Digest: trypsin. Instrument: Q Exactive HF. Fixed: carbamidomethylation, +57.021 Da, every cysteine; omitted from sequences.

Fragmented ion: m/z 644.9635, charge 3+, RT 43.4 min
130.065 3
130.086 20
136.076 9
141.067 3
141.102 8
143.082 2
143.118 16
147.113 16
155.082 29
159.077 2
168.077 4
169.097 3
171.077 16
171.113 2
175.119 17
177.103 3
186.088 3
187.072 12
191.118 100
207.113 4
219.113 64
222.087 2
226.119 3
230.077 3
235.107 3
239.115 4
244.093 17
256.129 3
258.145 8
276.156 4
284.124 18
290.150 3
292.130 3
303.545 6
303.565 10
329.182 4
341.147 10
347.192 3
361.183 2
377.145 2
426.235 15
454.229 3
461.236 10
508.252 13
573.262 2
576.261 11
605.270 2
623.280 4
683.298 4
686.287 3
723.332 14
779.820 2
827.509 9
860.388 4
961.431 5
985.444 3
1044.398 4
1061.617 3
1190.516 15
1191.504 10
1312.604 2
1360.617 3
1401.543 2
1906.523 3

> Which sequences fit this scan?
AFAPGEGLGGDTHFDNAEK, 99%

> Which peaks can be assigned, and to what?
130.086 -> y1-NH3 | 141.102 -> internal AP-CO | 143.118 -> internal GL-CO | 147.113 -> y1 | 155.082 -> internal PG | 159.077 -> internal GE-CO | 169.097 -> internal AP | 171.113 -> internal GL | 186.088 -> internal NA | 187.072 -> internal GE | 191.118 -> a2 | 219.113 -> b2 | 226.119 -> internal APG | 230.077 -> internal DN | 239.115 -> internal TH | 244.093 -> internal GEG | 258.145 -> y2-H2O | 276.156 -> y2 | 284.124 -> internal PGE | 290.150 -> b3 | 329.182 -> y3-H2O | 341.147 -> internal PGEG | 347.192 -> y3 | 377.145 -> internal FDN | 454.229 -> internal PGEGL | 461.236 -> y4 | 573.262 -> b6 | 576.261 -> y5 | 723.332 -> y6 | 860.388 -> y7 | 961.431 -> y8 | 1190.516 -> y11 | 1360.617 -> y13

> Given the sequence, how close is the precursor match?
We calculate m/z 644.9623, so the error is +1.9 ppm.

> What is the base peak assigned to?
The peak at m/z 191.118 is a2: the first 2 residues (AF), charge 1+, minus CO.